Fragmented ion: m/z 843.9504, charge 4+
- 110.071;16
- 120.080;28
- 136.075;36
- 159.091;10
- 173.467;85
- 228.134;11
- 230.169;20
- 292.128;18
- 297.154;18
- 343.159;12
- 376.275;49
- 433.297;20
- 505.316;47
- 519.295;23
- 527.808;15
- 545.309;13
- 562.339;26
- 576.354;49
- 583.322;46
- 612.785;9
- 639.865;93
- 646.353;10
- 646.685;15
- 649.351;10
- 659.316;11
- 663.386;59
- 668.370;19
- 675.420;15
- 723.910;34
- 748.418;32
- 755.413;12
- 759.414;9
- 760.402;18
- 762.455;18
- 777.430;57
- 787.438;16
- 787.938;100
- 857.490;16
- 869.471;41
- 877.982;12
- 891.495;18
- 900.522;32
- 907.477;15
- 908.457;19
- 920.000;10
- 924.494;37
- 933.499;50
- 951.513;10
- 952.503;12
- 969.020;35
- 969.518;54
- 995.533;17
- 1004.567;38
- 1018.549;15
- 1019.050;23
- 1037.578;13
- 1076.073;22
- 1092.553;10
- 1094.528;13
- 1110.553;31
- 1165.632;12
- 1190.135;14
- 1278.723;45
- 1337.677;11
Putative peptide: [+229.1629]-SLDELLHQLPAQYQAVNLDAFNSAEK[+229.1629] - secure, 99%
Theoretical neutral mass: 3371.7767 Da
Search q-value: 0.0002
From protein: Alpha-aminoadipate reductase (CTHT_0055440, G0SC05)
Taxon: Chaetomium thermophilum
Fragment annotation: {"110.071": "H immonium", "120.080": "F immonium", "136.075": "Y immonium", "228.134": "internal NL", "230.169": "intact tag", "292.128": "internal QY", "297.154": "internal PAQ", "343.159": "internal NLD", "376.275": "y1", "505.316": "y2", "519.295": "b7^2+", "545.309": "b3", "576.354": "y3", "583.322": "b8^2+", "639.865": "b9^2+", "646.353": "y4-NH3", "659.316": "internal PAQYQA", "663.386": "y4", "723.910": "b11^2+", "759.414": "y5-H2O", "760.402": "y5-NH3", "777.430": "y5", "787.438": "b5", "787.938": "b12^2+", "869.471": "b13^2+", "900.522": "b6", "907.477": "y6-NH3", "924.494": "y6", "933.499": "b14^2+", "969.020": "b15^2+", "969.518": "b15^2+ isotope", "995.533": "y7", "1018.549": "b16^2+", "1019.050": "b16^2+ isotope", "1037.578": "b7", "1092.553": "y8-H2O", "1110.553": "y8", "1165.632": "b8", "1278.723": "b9", "1337.677": "y10"}

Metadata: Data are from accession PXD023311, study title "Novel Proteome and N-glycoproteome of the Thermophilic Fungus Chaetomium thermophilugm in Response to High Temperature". Taxonomy: Thermochaetoides thermophila. Experimental condition: strain: CGMCC 3.17990; material: mycelium; medium: CCM medium; time: 3 days growth; temperature: 30, 50 and 55 °C mixed in one TMT set; fraction: 9. Digested with trypsin. Instrument: Q Exactive Plus (fragmentation by HCD).